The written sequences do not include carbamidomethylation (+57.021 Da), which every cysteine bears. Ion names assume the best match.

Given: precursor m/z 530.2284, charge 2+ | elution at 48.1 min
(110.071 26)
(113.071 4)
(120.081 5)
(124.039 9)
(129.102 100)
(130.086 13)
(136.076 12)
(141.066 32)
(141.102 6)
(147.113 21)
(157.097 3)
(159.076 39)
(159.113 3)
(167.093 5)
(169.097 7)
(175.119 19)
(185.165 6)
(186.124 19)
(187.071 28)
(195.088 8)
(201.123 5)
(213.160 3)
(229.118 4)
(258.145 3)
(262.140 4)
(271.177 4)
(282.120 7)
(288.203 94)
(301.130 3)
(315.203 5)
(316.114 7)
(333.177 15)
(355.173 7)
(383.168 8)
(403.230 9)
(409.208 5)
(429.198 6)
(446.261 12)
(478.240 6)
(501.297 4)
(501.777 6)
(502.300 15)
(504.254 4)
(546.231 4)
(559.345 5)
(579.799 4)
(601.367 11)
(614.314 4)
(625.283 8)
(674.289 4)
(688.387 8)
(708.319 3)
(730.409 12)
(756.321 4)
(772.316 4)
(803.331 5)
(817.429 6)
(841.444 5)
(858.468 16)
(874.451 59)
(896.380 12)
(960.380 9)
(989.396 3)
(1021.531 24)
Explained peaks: 129.102: a(2), 147.113: y(1), 130.086: y(1)-NH3, 896.380: y(8)-CH4SO, 960.380: y(8), 625.283: y(5), 120.081: imm F, 409.208: y(3), 756.321: y(6), 262.140: y(2), 157.097: b(2)
Peptide: VGM[Oxidation]MTDFDK, probability 0.55 or VGMM[Oxidation]TDFDK, probability 0.40
Same sequence; the site is what is uncertain.
Protein match: DNA-directed RNA polymerase subunit alpha (rpoA, A0A857DEH5); Neutral mass: 1058.442 Da
Apparently also in the isolation window: GETSGHYQEVVDIR/3 at m/z 530.59, with 175.119: y(1), 187.071: b(2), 288.203: y(2), 403.230: y(3), 502.300: y(4), 601.367: y(5), 730.409: y(6), 858.468: y(7), 989.396: b(9), 1021.531: y(8)

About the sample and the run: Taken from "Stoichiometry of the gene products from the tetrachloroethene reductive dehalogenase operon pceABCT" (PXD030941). This sample is of Dehalobacter restrictus origin. Digestion of the proteins employed trypsin. The fragmentation method was HCD, and the measurements were made on Orbitrap Exploris 480.